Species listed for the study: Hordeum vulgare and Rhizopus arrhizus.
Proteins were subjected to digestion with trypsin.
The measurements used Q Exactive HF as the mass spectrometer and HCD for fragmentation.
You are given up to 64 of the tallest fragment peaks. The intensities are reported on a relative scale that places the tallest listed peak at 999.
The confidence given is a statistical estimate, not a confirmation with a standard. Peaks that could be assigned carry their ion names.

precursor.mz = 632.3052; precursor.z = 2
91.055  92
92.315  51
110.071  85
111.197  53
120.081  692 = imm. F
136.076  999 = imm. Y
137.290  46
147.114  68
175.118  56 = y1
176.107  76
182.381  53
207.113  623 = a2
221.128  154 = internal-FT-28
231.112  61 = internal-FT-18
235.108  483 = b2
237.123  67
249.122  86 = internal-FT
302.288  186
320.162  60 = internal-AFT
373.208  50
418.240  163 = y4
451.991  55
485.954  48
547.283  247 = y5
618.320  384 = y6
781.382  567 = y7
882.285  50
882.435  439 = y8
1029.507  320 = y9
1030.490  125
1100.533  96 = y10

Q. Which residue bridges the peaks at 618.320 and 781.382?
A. Taking the difference yields 163.062, in agreement with tyrosine (Y), residue mass 163.063.

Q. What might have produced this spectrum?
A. YAFTYAESVGR
P(correct): 0.99

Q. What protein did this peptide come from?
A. Isocitrate dehydrogenase [NAD] subunit 2, mitochondrial (G6F51_007498, A0A9P6XHG1, Rhizopus oryzae), residues 197 to 207; number of other genes with the same peptide: 2.

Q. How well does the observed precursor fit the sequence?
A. By calculation the m/z is 632.3039, which means an error of +2.1 ppm.

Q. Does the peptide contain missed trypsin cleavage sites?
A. Zero.